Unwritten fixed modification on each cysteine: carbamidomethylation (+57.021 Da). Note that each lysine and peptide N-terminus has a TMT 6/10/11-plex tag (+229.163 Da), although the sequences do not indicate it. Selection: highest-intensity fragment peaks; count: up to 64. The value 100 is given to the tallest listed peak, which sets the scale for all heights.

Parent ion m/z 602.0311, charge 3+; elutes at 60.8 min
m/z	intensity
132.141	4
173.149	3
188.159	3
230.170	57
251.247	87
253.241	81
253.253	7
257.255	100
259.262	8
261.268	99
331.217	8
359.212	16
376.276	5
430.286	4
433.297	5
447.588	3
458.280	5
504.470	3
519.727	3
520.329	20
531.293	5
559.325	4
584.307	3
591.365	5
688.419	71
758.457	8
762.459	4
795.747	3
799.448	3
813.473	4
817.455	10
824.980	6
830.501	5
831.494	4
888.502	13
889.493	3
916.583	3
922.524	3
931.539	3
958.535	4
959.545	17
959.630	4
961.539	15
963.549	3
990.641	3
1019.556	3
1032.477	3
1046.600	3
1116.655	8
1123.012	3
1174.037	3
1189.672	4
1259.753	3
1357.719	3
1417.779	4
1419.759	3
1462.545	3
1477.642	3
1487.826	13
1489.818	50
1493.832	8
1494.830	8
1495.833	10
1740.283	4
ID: EVTKAEPASGK [0.99]
PTMs: only the fixed ones
Elemental formula: C71[13C]12H141N16[15N]3O24
Calculated monoisotopic mass: 1803.0710 Da
Precursor mass error: +0.2 ppm
Protein's organism: Mytilus galloprovincialis
Fragment matches: 230.170 tag ion, 331.217 a1, 359.212 b1, 376.276 y1, 430.286 a2, 433.297 y2, 458.280 b2, 520.329 y3, 559.325 b3, 591.365 y4, 688.419 y5, 799.448 y6-18, 817.455 y6, 888.502 y7, 916.583 b4, 1116.655 b6

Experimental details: The sample originates from Mytilus galloprovincialis. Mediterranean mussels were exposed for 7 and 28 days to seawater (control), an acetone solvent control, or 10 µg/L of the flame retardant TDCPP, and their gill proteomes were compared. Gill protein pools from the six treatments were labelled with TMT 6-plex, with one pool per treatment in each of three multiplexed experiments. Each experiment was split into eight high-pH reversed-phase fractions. Sample details: run type: fraction series; material: gills; mixed conditions: control, solvent control (acetone) and TDCPP 10 µg/L at 7 and 28 days; extract: high pH reversed-phase peptide fraction; fraction: fraction 5. Proteins were subjected to digestion with trypsin. Spectrometer: LTQ Orbitrap Elite.